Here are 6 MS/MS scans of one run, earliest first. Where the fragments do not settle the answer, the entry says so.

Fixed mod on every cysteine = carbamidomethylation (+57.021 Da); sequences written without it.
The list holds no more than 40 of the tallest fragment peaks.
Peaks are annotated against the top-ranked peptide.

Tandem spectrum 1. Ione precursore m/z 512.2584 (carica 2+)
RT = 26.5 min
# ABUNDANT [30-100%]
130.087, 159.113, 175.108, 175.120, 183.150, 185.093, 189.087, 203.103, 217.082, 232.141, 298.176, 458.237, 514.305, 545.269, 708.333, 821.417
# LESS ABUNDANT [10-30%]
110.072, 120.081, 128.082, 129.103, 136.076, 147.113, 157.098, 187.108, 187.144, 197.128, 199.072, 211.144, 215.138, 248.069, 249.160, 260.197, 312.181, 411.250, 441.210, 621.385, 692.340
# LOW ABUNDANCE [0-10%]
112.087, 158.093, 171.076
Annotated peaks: no assignments
Assignment: no reliable match

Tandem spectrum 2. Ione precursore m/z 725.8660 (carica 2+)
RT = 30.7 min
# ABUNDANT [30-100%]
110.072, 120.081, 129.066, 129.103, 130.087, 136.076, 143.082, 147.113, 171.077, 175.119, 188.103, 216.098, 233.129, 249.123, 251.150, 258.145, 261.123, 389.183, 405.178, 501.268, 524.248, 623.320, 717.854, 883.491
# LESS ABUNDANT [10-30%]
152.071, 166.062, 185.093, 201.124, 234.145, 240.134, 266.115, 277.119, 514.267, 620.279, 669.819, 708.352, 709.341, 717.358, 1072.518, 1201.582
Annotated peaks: 147.113 is y1, 501.268 is y4, 883.491 is y8, 277.119 is b2, 405.178 is b3, 129.103 is y1-H2O, 130.087 is y1-NH3, 258.145 is y2-NH3, 249.123 is a2, 717.358 is precursor-NH3++, 389.183 is internal QYP, 136.076 is immonium Y, 717.854 is precursor-NH3++ M+1
Assignment: P(+15.99)YQYPALTPEQK - 35%

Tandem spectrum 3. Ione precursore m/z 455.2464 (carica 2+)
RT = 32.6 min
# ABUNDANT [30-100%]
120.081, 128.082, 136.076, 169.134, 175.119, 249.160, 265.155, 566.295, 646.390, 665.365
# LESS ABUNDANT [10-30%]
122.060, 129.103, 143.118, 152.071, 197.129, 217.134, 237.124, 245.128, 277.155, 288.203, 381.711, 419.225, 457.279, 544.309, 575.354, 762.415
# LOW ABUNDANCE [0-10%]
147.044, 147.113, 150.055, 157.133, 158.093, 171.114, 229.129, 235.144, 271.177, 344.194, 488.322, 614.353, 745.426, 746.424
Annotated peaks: 147.113 is y1, 746.424 is y7, 129.103 is y1-H2O, 245.128 is b2-H2O, 344.194 is b3-H2O, 235.144 is a2, 136.076 is immonium Y
Assignment: YVVWGTGK - 35%

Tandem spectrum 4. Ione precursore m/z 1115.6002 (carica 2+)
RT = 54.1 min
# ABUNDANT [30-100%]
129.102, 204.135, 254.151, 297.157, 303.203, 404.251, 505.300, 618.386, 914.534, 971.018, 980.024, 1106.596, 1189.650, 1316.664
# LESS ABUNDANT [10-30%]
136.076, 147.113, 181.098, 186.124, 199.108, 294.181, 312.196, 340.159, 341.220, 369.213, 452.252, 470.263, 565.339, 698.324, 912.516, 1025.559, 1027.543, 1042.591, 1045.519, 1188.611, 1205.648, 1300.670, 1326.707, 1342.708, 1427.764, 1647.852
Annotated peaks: 147.113 is y1, 204.135 is y2, 303.203 is y3, 404.251 is y4, 505.300 is y5, 618.386 is y6, 914.534 is y9, 1042.591 is y10, 1189.650 is y11, 1342.708 is y12, 1647.852 is y15, 980.024 is y18++, 369.213 is b4, 470.263 is b5, 1188.611 is b11, 1316.664 is b12, 129.102 is y1-H2O, 186.124 is y2-H2O, 1025.559 is y10-NH3, 971.018 is y18-H2O++, 254.151 is b3-H2O, 452.252 is b5-H2O, 565.339 is b6-H2O, 341.220 is a4, 1106.596 is precursor-H2O++, 181.098 is internal PT-H2O, 199.108 is internal PT, 297.157 is internal QPA
Assignment: ASLPTLGFTH(+15.99)FQPAQLTTVGK - 45%

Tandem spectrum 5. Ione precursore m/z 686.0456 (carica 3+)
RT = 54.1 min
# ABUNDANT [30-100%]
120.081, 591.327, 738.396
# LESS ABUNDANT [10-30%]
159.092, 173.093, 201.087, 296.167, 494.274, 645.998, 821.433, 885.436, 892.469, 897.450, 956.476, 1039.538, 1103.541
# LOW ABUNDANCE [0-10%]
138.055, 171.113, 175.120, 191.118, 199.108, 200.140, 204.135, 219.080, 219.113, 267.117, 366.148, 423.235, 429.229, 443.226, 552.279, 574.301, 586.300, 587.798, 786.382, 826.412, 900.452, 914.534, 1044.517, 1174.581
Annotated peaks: 204.135 is y2, 914.534 is y9, 120.081 is immonium F
Assignment: LPTLGFTHFQPAQLTTVGK - 45%; alternatively DNRVSLAEAKSVWALLQR - 5%
The fragments do not clearly separate these candidates.

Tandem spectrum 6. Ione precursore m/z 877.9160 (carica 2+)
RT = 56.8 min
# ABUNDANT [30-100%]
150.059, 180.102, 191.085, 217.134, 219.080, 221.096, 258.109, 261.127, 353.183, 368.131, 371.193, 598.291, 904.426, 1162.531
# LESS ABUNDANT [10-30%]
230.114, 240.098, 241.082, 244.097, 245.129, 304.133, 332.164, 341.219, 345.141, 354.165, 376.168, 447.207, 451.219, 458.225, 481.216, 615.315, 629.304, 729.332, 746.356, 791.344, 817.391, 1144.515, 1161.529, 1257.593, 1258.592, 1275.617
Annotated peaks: 150.059 is y1, 221.096 is y2, 368.131 is y3, 481.216 is y4, 258.109 is b2, 371.193 is b3, 615.315 is b5, 746.356 is b6, 817.391 is b7, 1161.529 is b10, 304.133 is y3-CH4SO, 240.098 is b2-H2O, 241.082 is b2-NH3, 353.183 is b3-H2O, 354.165 is b3-NH3, 451.219 is b4-NH3, 598.291 is b5-NH3, 729.332 is b6-NH3, 1257.593 is b11-NH3, 230.114 is a2, 191.085 is internal M(+15.99)A-CO, 217.134 is internal PF-CO, 219.080 is internal M(+15.99)A, 245.129 is internal PF, 261.127 is internal IM(+15.99), 332.164 is internal IM(+15.99)A, 341.219 is internal NII, 345.141 is internal TEN, 376.168 is internal PFM, 447.207 is internal PFMA, 458.225 is internal TENI, 1258.592 is b11-NH3 M+1
Assignment: QELPFMATENIIM(+15.99)AM - 99%

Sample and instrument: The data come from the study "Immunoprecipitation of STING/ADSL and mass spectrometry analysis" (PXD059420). The sample was prepared from Homo sapiens. Sample conditions: strain: BT-549; material: cells; genotype: Flag-STING expression; treatment: anti-Flag immunoprecipitation. Protease for the digest: trypsin. MS2 spectra: HCD, acquired on LTQ Orbitrap Elite.